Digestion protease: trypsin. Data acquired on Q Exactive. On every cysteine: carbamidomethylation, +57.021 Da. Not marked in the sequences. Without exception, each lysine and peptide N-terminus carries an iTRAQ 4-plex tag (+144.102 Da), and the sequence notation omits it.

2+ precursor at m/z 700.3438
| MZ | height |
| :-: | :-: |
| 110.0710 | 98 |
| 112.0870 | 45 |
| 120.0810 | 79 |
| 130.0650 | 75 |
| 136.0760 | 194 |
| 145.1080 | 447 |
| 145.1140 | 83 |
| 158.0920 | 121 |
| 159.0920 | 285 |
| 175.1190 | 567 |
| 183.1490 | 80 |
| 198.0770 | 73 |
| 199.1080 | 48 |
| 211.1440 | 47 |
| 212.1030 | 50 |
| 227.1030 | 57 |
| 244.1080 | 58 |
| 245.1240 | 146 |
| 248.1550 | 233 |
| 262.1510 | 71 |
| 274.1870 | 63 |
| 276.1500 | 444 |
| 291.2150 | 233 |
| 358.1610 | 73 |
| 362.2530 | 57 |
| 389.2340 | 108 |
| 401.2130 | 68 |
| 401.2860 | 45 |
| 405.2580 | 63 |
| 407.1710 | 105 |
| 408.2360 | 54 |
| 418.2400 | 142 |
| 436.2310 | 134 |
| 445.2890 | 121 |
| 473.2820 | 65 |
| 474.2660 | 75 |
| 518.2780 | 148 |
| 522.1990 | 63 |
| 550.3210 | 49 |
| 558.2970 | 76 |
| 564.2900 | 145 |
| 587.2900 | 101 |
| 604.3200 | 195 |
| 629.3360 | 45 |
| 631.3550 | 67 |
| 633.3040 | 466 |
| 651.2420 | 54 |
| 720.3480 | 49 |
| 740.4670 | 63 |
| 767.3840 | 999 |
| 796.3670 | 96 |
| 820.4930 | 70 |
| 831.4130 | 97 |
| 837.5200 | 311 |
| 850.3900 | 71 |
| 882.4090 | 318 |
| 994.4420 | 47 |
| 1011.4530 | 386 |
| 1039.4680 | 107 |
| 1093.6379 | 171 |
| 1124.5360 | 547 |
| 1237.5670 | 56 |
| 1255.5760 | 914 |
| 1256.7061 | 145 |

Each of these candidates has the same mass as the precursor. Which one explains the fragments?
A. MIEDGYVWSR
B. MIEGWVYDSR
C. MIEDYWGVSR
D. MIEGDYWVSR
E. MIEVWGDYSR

MIEDYWGVSR, option C. A count of matched b and y ions gives 10 for A, 8 for B, 14 for C, 9 for D and 8 for E.

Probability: 0.99
Peak labels:
112.09 imm(R-NH3)
136.08 imm(Y)
145.11 intact tag
158.09 y1-NH3
159.09 imm(W)
175.12 y1
244.11 int(WG)
245.12 y2-NH3
248.16 a1
262.15 y2
276.15 b1
358.16 int(IED)
389.23 b2
401.21 y4-NH3
407.17 int(YWG)
418.24 y4
518.28 b3
522.20 int(DYWG)
587.29 y5-NH3
604.32 y5
633.30 b4
767.38 y6
796.37 b5
882.41 y7
1011.45 y8
1039.47 b7
1124.54 y9